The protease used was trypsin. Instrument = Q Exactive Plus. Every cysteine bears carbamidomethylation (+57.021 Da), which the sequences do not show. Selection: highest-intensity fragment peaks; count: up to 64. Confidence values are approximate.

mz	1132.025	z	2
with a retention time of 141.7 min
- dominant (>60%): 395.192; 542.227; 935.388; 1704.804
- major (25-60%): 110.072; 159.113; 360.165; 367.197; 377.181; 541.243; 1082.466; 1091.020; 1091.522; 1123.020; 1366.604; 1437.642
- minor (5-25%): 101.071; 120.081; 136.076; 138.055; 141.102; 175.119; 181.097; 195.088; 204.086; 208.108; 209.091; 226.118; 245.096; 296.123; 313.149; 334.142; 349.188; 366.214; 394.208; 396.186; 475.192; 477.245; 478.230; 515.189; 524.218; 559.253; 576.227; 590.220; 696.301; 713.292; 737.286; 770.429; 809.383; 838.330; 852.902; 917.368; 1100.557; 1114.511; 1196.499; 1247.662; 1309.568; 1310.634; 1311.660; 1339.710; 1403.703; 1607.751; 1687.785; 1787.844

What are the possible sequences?
QPSVM(ox)PGLAGLNFPTFDDHGF
Assignment confidence: 99%

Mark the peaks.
{"935.388": "y_8", "395.192": "b_4-NH3", "542.227": "b_5-NH3", "1704.804": "y_16", "1082.466": "y_9", "1366.604": "y_12", "110.072": "immonium H", "1123.020": "prec-H2O^2", "360.165": "y_3", "1437.642": "y_13", "541.243": "b_5-H2O", "120.081": "immonium F", "1196.499": "y_10", "475.192": "y_4", "208.108": "b_2-H2O", "590.220": "y_5", "852.902": "y_16^2", "334.142": "int(SVM(ox))", "394.208": "b_4-H2O", "737.286": "y_6", "917.368": "y_8-H2O", "1607.751": "y_15", "713.292": "int(PTFDDH)", "559.253": "b_5", "576.227": "int(PTFDD)", "696.301": "b_7-NH3", "226.118": "b_2", "1687.785": "y_16-NH3", "296.123": "b_3-NH3", "838.330": "y_7", "245.096": "int(M(ox)P)", "809.383": "b_8-NH3", "313.149": "b_3", "1787.844": "y_17-CH4SO", "515.189": "int(FDDH)", "195.088": "int(HG)", "101.071": "a_1", "209.091": "b_2-NH3"}

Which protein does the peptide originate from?
Myosin heavy chain (5566990, A0A6I8U458), residues 1943 to 1963 (shared; other genes: 1).